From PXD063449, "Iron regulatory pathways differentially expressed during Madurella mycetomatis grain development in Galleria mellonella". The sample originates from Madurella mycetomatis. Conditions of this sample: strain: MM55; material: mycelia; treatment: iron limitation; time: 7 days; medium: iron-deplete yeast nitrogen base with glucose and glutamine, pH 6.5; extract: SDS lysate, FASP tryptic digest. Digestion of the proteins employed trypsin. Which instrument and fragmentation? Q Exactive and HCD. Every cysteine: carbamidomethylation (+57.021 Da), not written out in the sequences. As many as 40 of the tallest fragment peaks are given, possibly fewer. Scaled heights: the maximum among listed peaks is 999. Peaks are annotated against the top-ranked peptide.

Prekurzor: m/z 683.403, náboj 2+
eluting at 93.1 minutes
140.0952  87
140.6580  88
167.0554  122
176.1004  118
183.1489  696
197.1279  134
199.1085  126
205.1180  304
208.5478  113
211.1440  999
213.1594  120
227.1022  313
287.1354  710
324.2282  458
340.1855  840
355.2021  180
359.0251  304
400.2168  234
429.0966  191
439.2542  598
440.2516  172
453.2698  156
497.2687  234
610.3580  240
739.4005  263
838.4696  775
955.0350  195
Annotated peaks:
205.1180 → y2
287.1354 → b3
400.2168 → b4
497.2687 → b5
610.3580 → b6
739.4005 → b7
838.4696 → b8
324.2282 → internal-LPI
340.1855 → internal-PIE
439.2542 → internal-PIEV
453.2698 → internal-LPIE
Peptide: TGQLPIEVPLIVS
Match confidence: 99%
Alternatives: nothing close
PTMs: none
Theoretical neutral mass: 1364.7915 Da
Intensity explained: 55%
Bond coverage: 7 of 12
Measured neutral mass: 1364.791 Da
Peptide ends: one end was not made by the enzyme